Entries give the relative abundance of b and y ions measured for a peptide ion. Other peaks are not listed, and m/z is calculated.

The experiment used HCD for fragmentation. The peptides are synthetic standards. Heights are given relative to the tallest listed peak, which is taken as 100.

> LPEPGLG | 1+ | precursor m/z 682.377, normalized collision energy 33
189.12 : 5 y2
211.14 : 11 b2
246.14 : 5 y3
340.19 : 16 b3
343.20 : 100 y4
437.24 : 1 b4
472.24 : 3 y5
494.26 : 7 b5
569.29 : 10 y6
607.34 : 7 b6

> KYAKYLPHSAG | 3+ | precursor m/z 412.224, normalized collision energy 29
147.08 : 20 y2
234.11 : 9 y3
292.17 : 22 b2
327.68 : 4 b5++
363.20 : 20 b3
371.17 : 29 y4
384.23 : 11 b6++
436.73 : 18 y8++
468.22 : 100 y5
472.25 : 9 y9++
491.30 : 20 b4
501.28 : 13 b8++
544.80 : 16 b9++
553.79 : 16 y10++
581.30 : 13 y6
654.36 : 9 b5
744.37 : 18 y7

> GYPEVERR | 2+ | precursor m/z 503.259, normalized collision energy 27
175.12 : 13 y1
221.09 : 4 b2
280.17 : 8 y4++
331.22 : 27 y2
393.22 : 100 y6++
447.19 : 2 b4
460.26 : 2 y3
474.75 : 4 y7++
546.26 : 2 b5
559.33 : 3 y4
675.30 : 10 b6
688.37 : 2 y5
785.43 : 12 y6
831.40 : 11 b7